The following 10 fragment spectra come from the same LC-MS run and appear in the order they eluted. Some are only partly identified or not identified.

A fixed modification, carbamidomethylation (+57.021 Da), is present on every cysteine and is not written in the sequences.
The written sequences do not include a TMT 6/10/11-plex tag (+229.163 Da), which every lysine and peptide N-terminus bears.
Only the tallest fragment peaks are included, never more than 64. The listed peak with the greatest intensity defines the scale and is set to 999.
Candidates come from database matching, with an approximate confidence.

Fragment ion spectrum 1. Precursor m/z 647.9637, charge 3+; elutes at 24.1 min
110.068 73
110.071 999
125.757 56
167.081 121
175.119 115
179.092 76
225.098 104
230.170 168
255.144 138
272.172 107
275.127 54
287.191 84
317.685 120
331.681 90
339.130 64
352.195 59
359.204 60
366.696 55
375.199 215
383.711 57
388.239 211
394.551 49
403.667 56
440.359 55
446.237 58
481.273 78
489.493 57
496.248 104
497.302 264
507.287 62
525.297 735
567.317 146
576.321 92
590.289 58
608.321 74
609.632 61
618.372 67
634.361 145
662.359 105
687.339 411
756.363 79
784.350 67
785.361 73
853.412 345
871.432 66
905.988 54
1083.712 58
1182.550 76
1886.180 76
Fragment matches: 175.119: y(1) +R | 272.172: y(2) +P | 359.204: y(3) +S | 446.237: y(4) +S | 590.289: y(6) +GS | 687.339: y(7) +P | 287.191: b(1) +G | 388.239: b(2) +T | 525.297: b(3) +H | 662.359: b(4) +H | 331.681: b(4)(2+) | 375.199: b(5)(2+) +S | 496.248: b(7)(2+) +QN | 255.144: y(2)-NH3 | 756.363: y(8)-H3PO4 | 853.412: y(9)-H3PO4 | 1182.550: y(12)-H3PO4 | 507.287: b(3)-H2O | 497.302: a(3) | 634.361: a(4) | 225.098: internal HS | 275.127: internal HH | 110.071: immonium H | 230.170: whole tag
Sequence: GTHHSQNPS[Phospho]PGSSSPR
Estimated probability: 99%

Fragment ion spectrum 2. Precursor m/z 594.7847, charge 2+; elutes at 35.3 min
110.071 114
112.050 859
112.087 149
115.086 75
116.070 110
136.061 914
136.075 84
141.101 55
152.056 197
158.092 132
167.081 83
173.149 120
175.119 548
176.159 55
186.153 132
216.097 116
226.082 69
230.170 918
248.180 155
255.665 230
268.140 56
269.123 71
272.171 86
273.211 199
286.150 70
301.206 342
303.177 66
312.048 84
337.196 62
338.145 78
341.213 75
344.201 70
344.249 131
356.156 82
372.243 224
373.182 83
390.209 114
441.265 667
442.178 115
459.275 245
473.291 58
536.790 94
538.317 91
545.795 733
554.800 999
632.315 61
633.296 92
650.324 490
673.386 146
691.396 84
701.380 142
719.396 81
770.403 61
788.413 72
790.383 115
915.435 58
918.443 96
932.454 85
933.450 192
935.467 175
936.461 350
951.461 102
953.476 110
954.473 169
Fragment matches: 175.119: y(1) +R | 303.177: y(2) +Q | 390.209: y(3) +S | 650.324: y(5) +PY | 301.206: b(1) +A | 372.243: b(2) +A | 158.092: y(1)-NH3 | 286.150: y(2)-NH3 | 373.182: y(3)-NH3 | 632.315: y(5)-H2O | 633.296: y(5)-NH3 | 790.383: y(7)-H3PO4 | 441.265: b(3)-H3PO4 | 538.317: b(4)-H3PO4 | 701.380: b(5)-H3PO4 | 788.413: b(6)-H3PO4 | 273.211: a(1) | 344.249: a(2) | 545.795: parent-H3PO4(2+) | 112.087: immonium R-NH3 | 136.075: immonium Y | 230.170: whole tag
Sequence: AAS[Phospho]PYSQR
Estimated probability: 99%

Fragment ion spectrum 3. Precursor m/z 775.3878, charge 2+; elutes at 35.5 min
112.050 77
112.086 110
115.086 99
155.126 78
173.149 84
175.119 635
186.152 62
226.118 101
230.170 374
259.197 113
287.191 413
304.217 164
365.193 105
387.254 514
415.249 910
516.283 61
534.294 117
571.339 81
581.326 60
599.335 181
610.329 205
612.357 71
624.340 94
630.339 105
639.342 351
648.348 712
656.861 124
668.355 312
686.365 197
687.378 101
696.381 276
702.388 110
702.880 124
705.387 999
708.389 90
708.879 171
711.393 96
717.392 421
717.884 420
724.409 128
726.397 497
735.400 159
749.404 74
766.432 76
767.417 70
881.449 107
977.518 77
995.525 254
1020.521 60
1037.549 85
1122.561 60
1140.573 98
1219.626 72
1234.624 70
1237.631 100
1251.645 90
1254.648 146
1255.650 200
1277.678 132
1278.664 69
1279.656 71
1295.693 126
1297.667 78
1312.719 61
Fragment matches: 175.119: y(1) +R | 287.191: b(1) +G | 415.249: b(2) +Q | 599.335: b(4) +PS | 766.432: y(6)-H2O | 767.417: y(6)-NH3 | 1037.549: y(9)-H3PO4 | 581.326: b(4)-H2O | 668.355: b(5)-H3PO4 | 1277.678: b(10)-H3PO4 | 639.342: b(10)-H3PO4(2+) | 259.197: a(1) | 387.254: a(2) | 571.339: a(4) | 726.397: parent-H3PO4(2+) | 610.329: internal PQRLD | 112.086: immonium R-NH3 | 230.170: whole tag
Sequence: GQPSS[Phospho]PQRLDR
Estimated probability: 98%

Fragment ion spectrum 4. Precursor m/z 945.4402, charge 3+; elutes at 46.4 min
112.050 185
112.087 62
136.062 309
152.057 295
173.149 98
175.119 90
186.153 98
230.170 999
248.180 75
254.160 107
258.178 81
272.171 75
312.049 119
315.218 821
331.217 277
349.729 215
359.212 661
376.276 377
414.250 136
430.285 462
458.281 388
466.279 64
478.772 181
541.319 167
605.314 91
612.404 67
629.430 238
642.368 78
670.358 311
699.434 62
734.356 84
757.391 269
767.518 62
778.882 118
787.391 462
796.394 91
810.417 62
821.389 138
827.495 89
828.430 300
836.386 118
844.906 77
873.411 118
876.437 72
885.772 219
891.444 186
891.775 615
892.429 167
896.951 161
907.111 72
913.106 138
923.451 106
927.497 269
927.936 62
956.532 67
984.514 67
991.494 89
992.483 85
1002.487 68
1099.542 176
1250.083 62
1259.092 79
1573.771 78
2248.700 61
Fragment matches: 376.276: y(1) +K | 629.430: y(3) +PR | 315.218: y(3)(2+) | 836.386: y(13)(2+) | 359.212: b(1) +E | 458.281: b(2) +V | 605.314: b(3) +M[Oxidation] | 734.356: b(4) +E | 821.389: b(5) +S | 892.429: b(6) +A | 991.494: b(7) +V | 258.178: y(2)-NH3(2+) | 612.404: y(3)-NH3 | 349.729: y(4)-H3PO4(2+) | 827.495: y(5)-H3PO4 | 414.250: y(5)-H3PO4(2+) | 956.532: y(6)-H3PO4 | 478.772: y(6)-H3PO4(2+) | 1573.771: y(13)-H3PO4 | 787.391: y(13)-H3PO4(2+) | 541.319: b(3)-CH4SO | 670.358: b(4)-CH4SO | 757.391: b(5)-CH4SO | 828.430: b(6)-CH4SO | 927.497: b(7)-CH4SO | 984.514: b(8)-CH4SO | 331.217: a(1) | 430.285: a(2) | 254.160: internal PR | 112.087: immonium R-NH3 | 230.170: whole tag
Sequence: EVM[Oxidation]ESAVGNSSGSGQNEES[Phospho]PRK picked at isotope +1
Estimated probability: 95%

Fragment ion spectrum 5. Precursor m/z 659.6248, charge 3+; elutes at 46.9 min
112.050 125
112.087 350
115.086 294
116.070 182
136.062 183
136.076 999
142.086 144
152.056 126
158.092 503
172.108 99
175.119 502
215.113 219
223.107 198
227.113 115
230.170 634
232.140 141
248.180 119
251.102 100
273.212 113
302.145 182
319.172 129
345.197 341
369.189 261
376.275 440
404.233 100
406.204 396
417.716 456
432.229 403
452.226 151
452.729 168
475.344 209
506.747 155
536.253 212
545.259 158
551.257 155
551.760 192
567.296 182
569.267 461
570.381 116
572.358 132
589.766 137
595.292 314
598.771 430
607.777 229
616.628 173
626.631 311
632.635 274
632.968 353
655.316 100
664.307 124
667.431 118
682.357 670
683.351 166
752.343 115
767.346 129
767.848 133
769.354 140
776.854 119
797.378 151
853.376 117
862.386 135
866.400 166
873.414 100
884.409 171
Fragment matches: 175.119: y(1) +R | 232.140: y(2) +G | 319.172: y(3) +S | 406.204: y(4) +S | 569.267: y(5) +Y | 682.357: y(6) +L | 797.378: y(7) +D | 345.197: b(1) +D | 432.229: b(2) +S | 595.292: b(3) +Y | 769.354: b(5) +SS | 506.747: b(7)(2+) +SR | 158.092: y(1)-NH3 | 215.113: y(2)-NH3 | 302.145: y(3)-NH3 | 551.257: y(5)-H2O | 866.400: y(8)-H3PO4 | 767.346: y(14)-H3PO4(2+) | 664.307: b(4)-H2O | 598.771: b(9)-H3PO4(2+) | 655.316: b(10)-H3PO4(2+) | 404.233: a(2) | 567.296: a(3) | 626.631: parent-H3PO4(3+) | 223.107: internal SY-CO | 251.102: internal SY | 112.087: immonium R-NH3 | 136.076: immonium Y | 230.170: whole tag | 767.848: y(14)-H3PO4(2+)+i
Sequence: DSYSSSRS[Phospho]DLYSSGR picked at isotope +1
Estimated probability: 55%
Not ruled out: DSYSSS[Phospho]RSDLYSSGR picked at isotope +1, probability 25%; DSYS[Phospho]SSRSDLYSSGR picked at isotope +1, probability 10%
The fragments leave the site open.

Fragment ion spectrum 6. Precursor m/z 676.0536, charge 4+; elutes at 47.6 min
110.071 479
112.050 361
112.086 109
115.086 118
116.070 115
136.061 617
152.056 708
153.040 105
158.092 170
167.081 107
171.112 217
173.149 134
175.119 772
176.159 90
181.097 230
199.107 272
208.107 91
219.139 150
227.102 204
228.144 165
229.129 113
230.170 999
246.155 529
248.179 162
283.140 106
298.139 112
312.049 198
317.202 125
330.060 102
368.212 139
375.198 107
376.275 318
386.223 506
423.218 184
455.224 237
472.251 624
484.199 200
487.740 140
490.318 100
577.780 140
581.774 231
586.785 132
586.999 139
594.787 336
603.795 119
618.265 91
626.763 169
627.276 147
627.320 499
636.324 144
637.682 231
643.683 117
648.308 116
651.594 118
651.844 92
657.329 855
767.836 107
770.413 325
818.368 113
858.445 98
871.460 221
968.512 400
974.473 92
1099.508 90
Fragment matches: 175.119: y(1) +R | 246.155: y(2) +A | 375.198: y(3) +E | 472.251: y(4) +P | 657.329: y(6) +GQ | 770.413: y(7) +L | 871.460: y(8) +T | 968.512: y(9) +P | 317.202: b(1) +S | 484.199: b(2) +S[Phospho] | 158.092: y(1)-NH3 | 228.144: y(2)-H2O | 229.129: y(2)-NH3 | 455.224: y(4)-NH3 | 386.223: b(2)-H3PO4 | 626.763: b(9)-H3PO4(2+) | 767.836: b(12)-H3PO4(2+) | 283.140: internal PGQ | 298.139: internal PEA | 110.071: immonium H | 112.086: immonium R-NH3 | 230.170: whole tag
Sequence: SS[Phospho]PVNN[Deamidated]HHS[Phospho]PGQTPTLGQPEAR
Estimated probability: 45%
Not ruled out: SS[Phospho]PVN[Deamidated]NHHS[Phospho]PGQTPTLGQPEAR, probability 40%

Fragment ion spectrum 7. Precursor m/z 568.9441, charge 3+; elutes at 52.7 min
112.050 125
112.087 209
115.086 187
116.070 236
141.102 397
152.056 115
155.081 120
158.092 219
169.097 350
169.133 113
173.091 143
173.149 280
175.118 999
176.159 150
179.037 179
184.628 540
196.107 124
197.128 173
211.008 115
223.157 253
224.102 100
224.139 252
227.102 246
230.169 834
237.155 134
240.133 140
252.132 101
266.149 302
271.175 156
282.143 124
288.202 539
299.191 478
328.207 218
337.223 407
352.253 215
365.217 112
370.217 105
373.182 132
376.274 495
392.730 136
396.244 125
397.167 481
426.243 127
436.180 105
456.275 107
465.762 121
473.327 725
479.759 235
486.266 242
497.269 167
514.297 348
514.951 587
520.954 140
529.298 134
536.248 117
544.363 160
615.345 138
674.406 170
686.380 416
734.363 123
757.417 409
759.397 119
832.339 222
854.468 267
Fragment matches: 175.118: y(1) +R | 288.202: y(2) +L | 328.207: b(4)(2+) | 465.762: b(7)(2+) +TSS | 158.092: y(1)-NH3 | 271.175: y(2)-NH3 | 370.217: b(5)-NH3(2+) | 112.087: immonium R-NH3 | 230.169: whole tag
Sequence: RTAPTSSEDY[Phospho]LR
Estimated probability: 30%

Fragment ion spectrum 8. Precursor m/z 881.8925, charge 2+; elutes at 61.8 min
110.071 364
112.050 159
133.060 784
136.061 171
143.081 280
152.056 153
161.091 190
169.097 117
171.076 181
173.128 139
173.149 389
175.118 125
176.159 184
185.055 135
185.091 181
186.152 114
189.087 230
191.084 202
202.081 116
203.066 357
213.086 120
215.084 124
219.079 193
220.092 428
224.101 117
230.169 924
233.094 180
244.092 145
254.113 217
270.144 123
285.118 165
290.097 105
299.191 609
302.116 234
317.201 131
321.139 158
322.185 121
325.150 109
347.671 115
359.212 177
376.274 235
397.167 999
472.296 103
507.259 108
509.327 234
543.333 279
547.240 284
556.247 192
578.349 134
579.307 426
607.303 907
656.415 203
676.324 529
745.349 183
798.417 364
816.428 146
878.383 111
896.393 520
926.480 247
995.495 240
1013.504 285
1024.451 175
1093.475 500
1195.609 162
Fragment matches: 133.060: y(1) +N | 220.092: y(2) +S | 321.139: y(3) +T | 397.167: b(1) +S[Phospho] | 607.303: b(3) +PI | 896.393: b(6) +SSD | 1024.451: b(7) +Q | 202.081: y(2)-H2O | 203.066: y(2)-NH3 | 509.327: b(3)-H3PO4 | 676.324: b(4)-H2O | 798.417: b(6)-H3PO4 | 878.383: b(6)-H2O | 926.480: b(7)-H3PO4 | 1013.504: b(8)-H3PO4 | 1093.475: b(8)-H2O | 579.307: a(3) | 161.091: internal TS-CO | 171.076: internal TS-H2O | 189.087: internal TS | 191.084: internal SM-CO | 215.084: internal MT-H2O | 219.079: internal SM | 233.094: internal MT | 244.092: internal DQ | 290.097: internal SSD | 230.169: whole tag
Sequence: S[Phospho]PISSDQSLSMTSN
Estimated probability: 99%

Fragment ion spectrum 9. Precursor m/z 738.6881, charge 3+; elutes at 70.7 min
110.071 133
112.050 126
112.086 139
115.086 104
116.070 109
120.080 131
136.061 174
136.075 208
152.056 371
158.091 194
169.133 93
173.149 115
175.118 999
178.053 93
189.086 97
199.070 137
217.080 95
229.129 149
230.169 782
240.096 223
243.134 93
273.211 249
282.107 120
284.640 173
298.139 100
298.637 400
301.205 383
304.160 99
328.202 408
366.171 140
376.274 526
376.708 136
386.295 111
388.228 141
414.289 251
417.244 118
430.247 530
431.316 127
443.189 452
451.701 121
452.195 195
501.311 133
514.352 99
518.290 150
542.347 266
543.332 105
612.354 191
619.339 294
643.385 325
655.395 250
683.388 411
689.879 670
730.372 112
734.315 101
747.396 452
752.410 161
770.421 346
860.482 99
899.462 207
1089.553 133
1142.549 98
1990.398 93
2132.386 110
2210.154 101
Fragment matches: 175.118: y(1) +R | 304.160: y(2) +E | 417.244: y(3) +L | 518.290: y(4) +T | 619.339: y(5) +T | 747.396: y(6) +Q | 860.482: y(7) +L | 1089.553: y(9) +DN | 301.205: b(1) +A | 430.247: b(2) +E | 543.332: b(3) +L | 158.091: y(1)-NH3 | 730.372: y(6)-NH3 | 612.354: b(4)-H3PO4 | 683.388: b(5)-H3PO4 | 770.421: b(6)-H3PO4 | 899.462: b(7)-H3PO4 | 1142.549: b(9)-H3PO4 | 273.211: a(1) | 112.086: immonium R-NH3 | 230.169: whole tag
Sequence: AELS[Phospho]ASEQDNLQTTLER
Estimated probability: 90%
Not ruled out: AELSAS[Phospho]EQDNLQTTLER, probability 10%
The fragments leave the site open.

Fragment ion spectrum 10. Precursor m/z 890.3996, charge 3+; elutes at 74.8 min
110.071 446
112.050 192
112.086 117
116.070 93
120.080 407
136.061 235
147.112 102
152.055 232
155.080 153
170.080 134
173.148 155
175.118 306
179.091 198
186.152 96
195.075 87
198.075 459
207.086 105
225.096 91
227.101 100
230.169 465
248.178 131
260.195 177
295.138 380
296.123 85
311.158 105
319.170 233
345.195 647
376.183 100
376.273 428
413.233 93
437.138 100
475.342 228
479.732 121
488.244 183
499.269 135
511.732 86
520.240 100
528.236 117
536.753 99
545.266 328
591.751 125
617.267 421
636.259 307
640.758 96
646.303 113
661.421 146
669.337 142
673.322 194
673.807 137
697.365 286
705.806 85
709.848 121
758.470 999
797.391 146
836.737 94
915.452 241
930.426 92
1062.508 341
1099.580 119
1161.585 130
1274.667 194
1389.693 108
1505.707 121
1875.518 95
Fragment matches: 175.118: y(1) +R | 319.170: y(3) +GS | 545.266: y(5) +PE | 673.322: y(6) +Q | 915.452: y(8) +LE | 1062.508: y(9) +F | 1161.585: y(10) +V | 1274.667: y(11) +L | 1389.693: y(12) +D | 345.195: b(1) +D | 499.269: b(3) +PG | 646.303: b(4) +M[Oxidation] | 528.236: y(5)-NH3 | 591.751: b(9)-H3PO4(2+) | 705.806: b(11)-H3PO4(2+) | 110.071: immonium H | 112.086: immonium R-NH3 | 120.080: immonium F | 230.169: whole tag
Sequence: DPGM[Oxidation]S[Phospho]QSHN[Deamidated]DLVFLEQPEGSR
Estimated probability: 80%

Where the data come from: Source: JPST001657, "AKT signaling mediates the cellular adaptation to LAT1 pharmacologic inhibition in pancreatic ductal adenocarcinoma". The sample was prepared from Homo sapiens. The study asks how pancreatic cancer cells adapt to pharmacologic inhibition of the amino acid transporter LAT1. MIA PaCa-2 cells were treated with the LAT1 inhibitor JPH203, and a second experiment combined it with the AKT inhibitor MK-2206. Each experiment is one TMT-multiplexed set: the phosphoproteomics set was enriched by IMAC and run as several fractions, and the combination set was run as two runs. Proteolytic enzyme: trypsin. Acquisition instrument: Q Exactive.